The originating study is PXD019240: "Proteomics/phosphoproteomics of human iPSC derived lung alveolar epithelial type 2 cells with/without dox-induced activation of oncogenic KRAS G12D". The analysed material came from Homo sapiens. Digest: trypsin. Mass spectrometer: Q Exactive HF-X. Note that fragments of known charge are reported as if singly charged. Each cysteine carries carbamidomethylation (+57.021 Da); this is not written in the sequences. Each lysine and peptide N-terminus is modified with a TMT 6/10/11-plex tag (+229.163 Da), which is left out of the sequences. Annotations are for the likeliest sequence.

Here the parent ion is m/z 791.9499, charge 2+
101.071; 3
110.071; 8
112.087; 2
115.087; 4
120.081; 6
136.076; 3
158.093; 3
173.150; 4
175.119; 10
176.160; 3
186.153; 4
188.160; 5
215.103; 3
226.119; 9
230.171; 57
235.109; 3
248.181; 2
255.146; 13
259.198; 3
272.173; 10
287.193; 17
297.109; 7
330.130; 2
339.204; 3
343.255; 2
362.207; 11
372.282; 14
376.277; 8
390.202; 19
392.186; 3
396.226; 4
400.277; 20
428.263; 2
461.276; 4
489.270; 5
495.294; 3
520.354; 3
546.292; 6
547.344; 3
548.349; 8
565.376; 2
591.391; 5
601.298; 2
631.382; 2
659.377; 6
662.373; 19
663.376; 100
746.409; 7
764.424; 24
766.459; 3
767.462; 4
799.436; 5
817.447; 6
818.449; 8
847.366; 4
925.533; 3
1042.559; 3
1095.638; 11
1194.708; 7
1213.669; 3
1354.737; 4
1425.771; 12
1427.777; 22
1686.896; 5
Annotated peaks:
101.071  imm(Q)
112.087  imm(R-NH3)
158.093  y1-NH3
175.119  y1
230.171  tag ion
255.146  y2-NH3
272.173  y2
362.207  a1
390.202  b1
428.263  y4
461.276  a2
489.270  b2
546.292  b3
631.382  a4
659.377  b4
746.409  b5
766.459  y7
799.436  b6-H2O
817.447  b6
1042.559  b8
Interpretation: CVGLSAPQLGVPR
Est. probability: 99%
Next best: none close
Chemical formula: C66[13C]4H120N19[15N]O19S; Mass error: -0.7 ppm; Cleavages seen: 10 of 12; Protein's organism: Homo sapiens; Measured neutral mass: 1581.885 Da; Order taken from the database: P7-Q8, G10-V11